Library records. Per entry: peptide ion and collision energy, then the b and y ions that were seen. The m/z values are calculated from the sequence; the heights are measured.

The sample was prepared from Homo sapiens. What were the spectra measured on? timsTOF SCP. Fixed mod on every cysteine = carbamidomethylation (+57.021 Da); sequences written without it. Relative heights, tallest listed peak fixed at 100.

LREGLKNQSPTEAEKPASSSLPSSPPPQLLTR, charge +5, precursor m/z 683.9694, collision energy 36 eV
712.878  100 [b13^2]
727.446  86 [y6]
276.167  78 [y2]
502.335  71 [y4]
612.838  68 [b11^2]
364.227  60 [y6^2]
412.753  59 [y7^2]
824.499  58 [y7]
461.279  54 [y8^2]
777.400  53 [b14^2]
562.315  51 [b10^2]
697.436  44 [b6]
1008.584  44 [y9]
630.393  43 [y5]
513.788  36 [b9^2]
569.341  31 [b5]
921.552  27 [y8]
653.380  26 [y12^2]
1026.569  22 [b9]
406.243  21 [b7^2]

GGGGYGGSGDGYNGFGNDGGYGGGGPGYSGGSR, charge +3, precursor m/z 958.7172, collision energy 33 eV
463.226  100 [y5]
586.260  52 [y13^2]
504.728  51 [y12^2]
392.156  45 [b5]
700.795  42 [y16^2]
888.372  36 [y20^2]
419.196  35 [y9^2]
262.151  34 [y2]
390.685  33 [y8^2]
786.327  33 [y18^2]
837.385  33 [y9]
476.218  32 [y11^2]
447.707  27 [y10^2]
683.311  27 [y7]
822.301  27 [b11]
951.428  27 [y11]
945.393  25 [y21^2]
894.406  25 [y10]
614.771  24 [y14^2]
449.178  23 [b6]
1055.436  21 [y23^2]
985.365  21 [b12]
376.194  19 [y4]
1171.513  19 [y13]
765.280  17 [b10]
1474.562  17 [b17]
1008.449  16 [y12]
506.199  14 [b7]
593.231  14 [b8]
757.816  12 [y17^2]
780.363  10 [y8]
1228.534  10 [y14]
643.281  9 [y15^2]
1156.429  9 [b14]
626.289  8 [y6]
1285.556  4 [y15]

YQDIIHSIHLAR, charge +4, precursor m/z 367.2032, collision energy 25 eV
246.156  100 [y2]
359.240  96 [y3]
609.383  78 [y5]
696.415  61 [y6]
407.156  58 [b3]
520.240  33 [b4]
496.299  29 [y4]
292.129  13 [b2]